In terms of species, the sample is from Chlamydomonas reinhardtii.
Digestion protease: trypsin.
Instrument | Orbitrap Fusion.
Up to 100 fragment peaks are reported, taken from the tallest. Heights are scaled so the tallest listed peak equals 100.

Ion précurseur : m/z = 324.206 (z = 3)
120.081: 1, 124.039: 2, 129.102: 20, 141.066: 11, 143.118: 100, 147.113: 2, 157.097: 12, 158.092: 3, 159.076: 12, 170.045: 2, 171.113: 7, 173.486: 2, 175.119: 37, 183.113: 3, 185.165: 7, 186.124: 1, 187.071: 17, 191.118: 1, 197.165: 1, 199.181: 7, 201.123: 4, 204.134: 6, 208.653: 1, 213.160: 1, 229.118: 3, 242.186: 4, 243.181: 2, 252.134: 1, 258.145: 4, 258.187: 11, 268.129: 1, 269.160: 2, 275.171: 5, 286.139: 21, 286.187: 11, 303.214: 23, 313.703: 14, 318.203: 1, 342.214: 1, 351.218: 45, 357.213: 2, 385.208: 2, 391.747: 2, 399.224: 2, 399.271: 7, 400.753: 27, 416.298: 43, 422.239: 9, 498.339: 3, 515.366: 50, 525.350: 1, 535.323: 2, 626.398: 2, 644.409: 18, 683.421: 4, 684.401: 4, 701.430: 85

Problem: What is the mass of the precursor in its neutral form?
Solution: Subtract 1.00728 from the m/z and multiply the result by 3: 969.596 Da.

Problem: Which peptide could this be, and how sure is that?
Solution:
1. GLVGEVIKR (near certain)

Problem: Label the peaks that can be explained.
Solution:
VG-CO internal 129.102
a2 143.118
VG internal 157.097
y1-NH3 158.092
GE-CO internal 159.076
b2 171.113
y1 175.119
LV-CO internal 185.165
GE internal 187.071
EV-CO internal 201.123
y3 2+ 208.653
LV internal 213.160
EV internal 229.118
a3 242.186
y4 2+ 258.187
VGE-H2O internal 268.129
VGE internal 286.139
y2-NH3 286.187
y2 303.214
y5-H2O 2+ 313.703
prec-H2O 3+ 318.203
y6-H2O 2+ 342.214
y6 2+ 351.218
VGEV internal 385.208
y7-H2O 2+ 391.747
LVGE internal 399.224
y3-NH3 399.271
y7 2+ 400.753
y3 416.298
y4-NH3 498.339
y4 515.366
y5-H2O 626.398
y5 644.409
y6-H2O 683.421
y6-NH3 684.401
y6 701.430

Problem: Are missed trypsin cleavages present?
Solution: The count is 1, after K8.